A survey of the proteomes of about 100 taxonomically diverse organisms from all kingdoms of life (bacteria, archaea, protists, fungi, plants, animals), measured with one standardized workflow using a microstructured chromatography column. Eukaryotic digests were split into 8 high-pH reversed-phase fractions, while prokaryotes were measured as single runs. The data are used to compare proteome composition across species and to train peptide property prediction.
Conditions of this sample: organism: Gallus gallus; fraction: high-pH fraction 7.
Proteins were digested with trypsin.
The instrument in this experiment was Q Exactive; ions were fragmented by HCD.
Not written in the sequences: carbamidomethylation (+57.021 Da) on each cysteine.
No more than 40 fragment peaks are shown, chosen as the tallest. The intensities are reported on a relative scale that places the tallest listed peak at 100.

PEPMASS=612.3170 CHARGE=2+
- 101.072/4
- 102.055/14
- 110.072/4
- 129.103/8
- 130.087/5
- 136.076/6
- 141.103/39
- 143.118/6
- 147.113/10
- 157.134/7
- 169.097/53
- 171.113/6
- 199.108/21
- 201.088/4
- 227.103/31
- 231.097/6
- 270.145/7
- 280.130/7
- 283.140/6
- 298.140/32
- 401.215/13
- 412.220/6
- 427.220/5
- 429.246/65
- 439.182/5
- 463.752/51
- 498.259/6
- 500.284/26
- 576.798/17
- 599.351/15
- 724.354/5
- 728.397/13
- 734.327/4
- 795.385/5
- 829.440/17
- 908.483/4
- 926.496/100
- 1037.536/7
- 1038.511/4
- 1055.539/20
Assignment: APEPTEVAPGQK
ID confidence: very high, 99%
Other candidates: n/a
Intensity explained: 93% | Bond coverage: 9 of 11 | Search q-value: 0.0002 | Measured neutral mass: 1222.619 Da | Residues whose order the peaks leave open: P9-Q11
Explained peaks: Imm-Q 101.072; Imm-E 102.055; y1-H2O 129.103; y1-NH3 130.087; a2 141.103; internal-VA-CO 143.118; y1 147.113; b2 169.097; internal-VA 171.113; internal-PT 199.108; internal-PE 227.103; internal-TE 231.097; a3 270.145; b3-H2O 280.130; internal-PGQ 283.140; b3 298.140; y4-NH3 412.220; internal-PTEV 427.220; y4 429.246; y9^2+ 463.752; internal-PTEVA 498.259; y5 500.284; y11^2+ 576.798; y6 599.351; b7 724.354; y7 728.397; b8 795.385; y8 829.440; y9-H2O 908.483; y9 926.496; y10-H2O 1037.536; y10-NH3 1038.511; y10 1055.539